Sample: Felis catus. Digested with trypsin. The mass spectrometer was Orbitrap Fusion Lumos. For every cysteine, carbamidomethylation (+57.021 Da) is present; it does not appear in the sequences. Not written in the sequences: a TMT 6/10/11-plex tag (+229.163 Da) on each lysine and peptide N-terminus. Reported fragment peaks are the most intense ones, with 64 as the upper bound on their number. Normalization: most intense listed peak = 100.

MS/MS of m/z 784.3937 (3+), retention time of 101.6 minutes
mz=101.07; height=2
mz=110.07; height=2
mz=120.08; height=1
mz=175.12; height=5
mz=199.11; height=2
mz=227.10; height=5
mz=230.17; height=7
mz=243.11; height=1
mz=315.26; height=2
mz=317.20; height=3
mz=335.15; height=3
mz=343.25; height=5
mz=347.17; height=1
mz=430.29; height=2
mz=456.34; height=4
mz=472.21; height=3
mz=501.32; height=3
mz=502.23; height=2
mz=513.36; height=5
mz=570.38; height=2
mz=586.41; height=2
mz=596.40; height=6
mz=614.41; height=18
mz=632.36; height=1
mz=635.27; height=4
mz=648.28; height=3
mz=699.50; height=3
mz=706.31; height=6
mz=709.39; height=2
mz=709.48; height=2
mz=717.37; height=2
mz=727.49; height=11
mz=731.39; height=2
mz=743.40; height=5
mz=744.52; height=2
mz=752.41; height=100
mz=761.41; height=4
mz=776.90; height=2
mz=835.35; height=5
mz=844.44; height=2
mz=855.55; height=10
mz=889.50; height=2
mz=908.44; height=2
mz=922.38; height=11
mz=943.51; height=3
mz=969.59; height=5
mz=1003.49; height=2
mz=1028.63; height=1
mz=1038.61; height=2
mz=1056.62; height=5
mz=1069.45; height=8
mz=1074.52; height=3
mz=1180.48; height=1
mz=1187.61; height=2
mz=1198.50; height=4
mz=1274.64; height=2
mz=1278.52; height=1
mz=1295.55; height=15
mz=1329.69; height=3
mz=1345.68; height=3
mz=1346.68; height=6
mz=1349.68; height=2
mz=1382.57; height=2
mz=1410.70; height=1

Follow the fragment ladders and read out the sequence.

Since the precursor at m/z 784.3937 has charge 3+, its neutral mass is 2350.159 Da.

Here is the y series, read from the C-terminus and starting from water plus a proton (19.018):
y1 175.12: +156.10 = R
y2 335.15: +160.03 = C(+57.02)
y3 472.21: +137.06 = H
y4 635.27: +163.06 = Y
y5 706.31: +71.04 = A
y6 835.35: +129.04 = E
y7 922.38: +87.03 = S
y8 1069.45: +147.07 = F
y9 1198.50: +129.05 = E
y10 1295.55: +97.05 = P
y11 1382.57: +87.02 = S
From the end of the y ladder to the whole peptide (MH+): 968.60 = a gap, not read here

b ladder as read from the N-terminus, with a proton (1.007) as the base:
b1 343.25: +342.24 = L/I with the terminal +229.16
b2 456.34: +113.09 = L/I
b3 513.36: +57.02 = G
b4 614.41: +101.05 = T
b5 727.49: +113.08 = L/I
b6 855.55: +128.06 = Q
b7 969.59: +114.04 = N
b8 1056.62: +87.03 = S

The matching sequence is IIGTLQNSPEFSEAYHCR, which has a calculated mass of 2350.158 Da. Note that the steps do not separate L from I.

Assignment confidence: 99%
What each peak is:
imm. Q: 101.07
imm. H: 110.07
imm. F: 120.08
y1: 175.12
PE-CO internal: 199.11
PE internal: 227.10
intact tag: 230.17
QN internal: 243.11
a1: 315.26
y2: 335.15
b1: 343.25
b2: 456.34
y3: 472.21
b3: 513.36
a4: 586.41
b4-H2O: 596.40
b4: 614.41
y4: 635.27
y10²⁺: 648.28
a5: 699.50
y5: 706.31
b5-H2O: 709.48
b5: 727.49
y6: 835.35
b6: 855.55
y7: 922.38
b7: 969.59
a8: 1028.63
b8-H2O: 1038.61
b8: 1056.62
y8: 1069.45
y9-H2O: 1180.48
y9: 1198.50
y10-NH3: 1278.52
y10: 1295.55
y11: 1382.57